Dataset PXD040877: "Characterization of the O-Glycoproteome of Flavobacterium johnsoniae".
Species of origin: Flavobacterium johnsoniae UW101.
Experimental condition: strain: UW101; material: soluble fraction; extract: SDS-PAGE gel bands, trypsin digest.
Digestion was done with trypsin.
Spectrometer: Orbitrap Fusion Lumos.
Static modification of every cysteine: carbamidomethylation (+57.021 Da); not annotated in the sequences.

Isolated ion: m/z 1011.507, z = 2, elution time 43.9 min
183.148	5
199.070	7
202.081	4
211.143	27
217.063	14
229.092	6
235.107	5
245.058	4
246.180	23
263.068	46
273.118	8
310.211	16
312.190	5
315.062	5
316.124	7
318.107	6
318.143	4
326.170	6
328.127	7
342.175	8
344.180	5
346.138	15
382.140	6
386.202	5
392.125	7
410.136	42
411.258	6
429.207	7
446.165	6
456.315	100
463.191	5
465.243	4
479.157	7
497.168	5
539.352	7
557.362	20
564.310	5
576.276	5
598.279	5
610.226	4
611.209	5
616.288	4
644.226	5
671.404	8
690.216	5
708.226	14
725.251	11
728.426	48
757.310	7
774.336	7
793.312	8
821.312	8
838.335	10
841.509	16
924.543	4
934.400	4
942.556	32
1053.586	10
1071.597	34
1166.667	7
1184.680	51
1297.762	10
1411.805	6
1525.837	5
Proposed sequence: M[+15.9949]DFSNNILETIGNTPLVK [very high, 99%]
Modifications: oxidation on M1; Backbone bonds with an ion: 14 of 17; Source protein: Cystathionine beta-synthase (Fjoh_1927, A5FIK4); Species: Flavobacterium johnsoniae
What each peak is:
* 246.180 = y2
* 456.315 = y4
* 557.362 = y5
* 671.404 = y6
* 728.426 = y7
* 841.509 = y8
* 942.556 = y9
* 1071.597 = y10
* 1184.680 = y11
* 1297.762 = y12
* 1411.805 = y13
* 1525.837 = y14
* 263.068 = b2
* 410.136 = b3
* 497.168 = b4
* 611.209 = b5
* 725.251 = b6
* 838.335 = b7
* 539.352 = y5-18
* 924.543 = y9-18
* 1053.586 = y10-18
* 1166.667 = y11-18
* 199.070 = b2-64
* 245.058 = b2-18
* 346.138 = b3-64
* 392.125 = b3-18
* 479.157 = b4-18
* 708.226 = b6-17
* 774.336 = b7-64
* 821.312 = b7-17
* 934.400 = b8-17
* 382.140 = a3
* 183.148 = internal PL-28
* 202.081 = internal SN
* 211.143 = internal PL
* 229.092 = internal NN
* 235.107 = internal FS
* 273.118 = internal GNT
* 310.211 = internal PLV
* 312.190 = internal TPL
* 316.124 = internal SNN
* 326.170 = internal LET-18
* 342.175 = internal NNI
* 344.180 = internal LET
* 386.202 = internal TIGN
* 411.258 = internal TPLV
* 429.207 = internal SNNI
* 463.191 = internal FSNN